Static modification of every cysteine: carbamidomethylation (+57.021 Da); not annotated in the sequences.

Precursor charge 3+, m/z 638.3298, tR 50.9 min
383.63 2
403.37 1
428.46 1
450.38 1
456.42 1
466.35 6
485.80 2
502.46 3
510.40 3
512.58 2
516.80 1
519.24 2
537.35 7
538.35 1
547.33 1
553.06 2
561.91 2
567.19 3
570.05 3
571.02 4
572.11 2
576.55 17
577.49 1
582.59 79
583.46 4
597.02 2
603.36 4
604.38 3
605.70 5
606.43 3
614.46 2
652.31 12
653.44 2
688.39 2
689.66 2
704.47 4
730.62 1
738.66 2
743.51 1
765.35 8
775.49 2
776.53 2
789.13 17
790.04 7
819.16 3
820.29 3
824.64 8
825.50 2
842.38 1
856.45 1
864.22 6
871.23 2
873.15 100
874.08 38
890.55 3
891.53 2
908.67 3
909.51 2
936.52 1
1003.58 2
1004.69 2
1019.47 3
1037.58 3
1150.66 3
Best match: PAPATTFSHLDATTVLDR
Probability: 99%
Lower-ranked matches: nothing close
Theoretical neutral mass: 1911.9690 Da | Precursor error: -0.8 ppm | Matched intensity: 59% | Bonds covered: 10 of 17 | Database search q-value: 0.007 | Observed mass: 1911.968 Da | Residues whose order the peaks leave open: T6-S8, H9-L10, T14-R18
Assignments: 570.05 -> b11++, 571.02 -> y10++, 576.55 -> y16-H2O+++, 582.59 -> y16+++, 603.36 -> y5+, 704.47 -> y6+, 738.66 -> y13++, 775.49 -> y7+, 789.13 -> y14++, 824.64 -> y15++, 873.15 -> y16++, 890.55 -> y8+, 891.53 -> y8+ M+1, 908.67 -> y17++

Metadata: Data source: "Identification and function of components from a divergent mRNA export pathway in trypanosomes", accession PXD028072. The analysed material came from Trypanosoma cruzi Dm28c. Sample details: strain: Dm28c; genotype: wild type. The digestion used trypsin. Instrument for these spectra: LTQ Orbitrap XL ETD. The fragment scans are low resolution (about ±0.5 m/z).